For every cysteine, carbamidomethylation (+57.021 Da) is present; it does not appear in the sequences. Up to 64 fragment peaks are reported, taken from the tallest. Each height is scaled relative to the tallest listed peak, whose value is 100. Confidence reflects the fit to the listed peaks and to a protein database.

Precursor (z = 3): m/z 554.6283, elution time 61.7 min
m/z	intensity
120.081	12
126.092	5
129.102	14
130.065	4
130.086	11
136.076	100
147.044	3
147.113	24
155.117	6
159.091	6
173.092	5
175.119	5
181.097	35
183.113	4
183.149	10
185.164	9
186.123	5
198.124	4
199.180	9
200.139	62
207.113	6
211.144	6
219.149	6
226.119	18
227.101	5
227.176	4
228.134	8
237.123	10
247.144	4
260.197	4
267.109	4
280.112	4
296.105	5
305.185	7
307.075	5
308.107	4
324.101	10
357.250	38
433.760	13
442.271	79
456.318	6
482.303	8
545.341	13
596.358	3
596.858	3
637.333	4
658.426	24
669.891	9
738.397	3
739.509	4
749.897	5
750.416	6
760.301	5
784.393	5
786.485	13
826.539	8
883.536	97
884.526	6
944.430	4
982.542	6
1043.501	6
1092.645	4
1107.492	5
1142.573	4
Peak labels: 120.081 = immonium F, 129.102 = y1-H2O, 130.086 = y1-NH3, 136.076 = immonium Y, 147.113 = y1, 260.197 = y2, 296.105 = a2, 324.101 = b2, 357.250 = y3, 456.318 = y4, 482.303 = y9++, 596.358 = y11++, 596.858 = y11++ isotope, 669.891 = y12++, 739.509 = y7, 826.539 = y8, 1092.645 = y10, 1107.492 = b9
Assignment: YCFVEHSALVVPIK 99%
Chemical formula: C78H120N18O20S; Calculated mass: 1660.8647 Da; Share of listed intensity explained: 33%; Cleavages seen: 11 of 13; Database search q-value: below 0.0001; Protein: Ig-like domain-containing protein (A0A8C4IS96); Neutral mass: 1660.863 Da

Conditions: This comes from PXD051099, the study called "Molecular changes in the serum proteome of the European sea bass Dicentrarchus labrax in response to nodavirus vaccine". The material is from Dicentrarchus labrax. Experimental condition: material: blood serum. The digest was prepared with trypsin. The peptides were measured on Orbitrap Exploris 480.